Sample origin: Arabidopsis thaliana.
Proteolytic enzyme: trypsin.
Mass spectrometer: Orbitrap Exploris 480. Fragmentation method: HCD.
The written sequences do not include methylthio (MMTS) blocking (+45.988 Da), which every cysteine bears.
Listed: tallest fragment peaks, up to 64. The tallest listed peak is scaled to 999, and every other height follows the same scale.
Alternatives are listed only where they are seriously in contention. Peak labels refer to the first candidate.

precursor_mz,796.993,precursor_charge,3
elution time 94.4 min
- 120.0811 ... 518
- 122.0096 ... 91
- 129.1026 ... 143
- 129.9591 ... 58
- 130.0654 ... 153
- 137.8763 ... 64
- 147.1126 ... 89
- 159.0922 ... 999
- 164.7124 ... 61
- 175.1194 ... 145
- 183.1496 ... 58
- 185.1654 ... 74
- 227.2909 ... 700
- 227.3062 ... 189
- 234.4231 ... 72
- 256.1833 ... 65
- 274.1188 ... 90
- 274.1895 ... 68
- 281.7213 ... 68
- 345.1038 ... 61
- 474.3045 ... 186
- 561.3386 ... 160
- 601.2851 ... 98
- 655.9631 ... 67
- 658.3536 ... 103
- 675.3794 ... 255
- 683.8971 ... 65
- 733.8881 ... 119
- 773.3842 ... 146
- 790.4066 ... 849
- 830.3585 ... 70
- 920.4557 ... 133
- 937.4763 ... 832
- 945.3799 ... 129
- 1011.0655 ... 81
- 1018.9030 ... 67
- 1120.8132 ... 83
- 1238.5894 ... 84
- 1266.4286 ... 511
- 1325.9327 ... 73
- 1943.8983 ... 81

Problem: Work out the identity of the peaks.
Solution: {"y1": 175.1194, "y2": 274.1895, "y4": 474.3045, "y5": 561.3386, "y6": 675.3794, "y7": 790.4066, "y8": 937.4763, "y10": 1238.5894, "b5": 601.2851, "b8": 830.3585, "b9": 945.3799, "b12": 1266.4286, "y6-NH3": 658.3536, "y7-NH3": 773.3842, "y8-NH3": 920.4557, "internal DGGD": 345.1038, "imm. F": 120.0811, "imm. W": 159.0922}

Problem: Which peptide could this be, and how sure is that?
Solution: KVEEDGGDDGCDWFDNSSLVR [very strong, 99%]

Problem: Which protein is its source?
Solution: Probable transcription factor At1g61730 (At1g61730, Q9SYA9), residues 289 to 309; the same sequence is also encoded elsewhere (other genes: 2).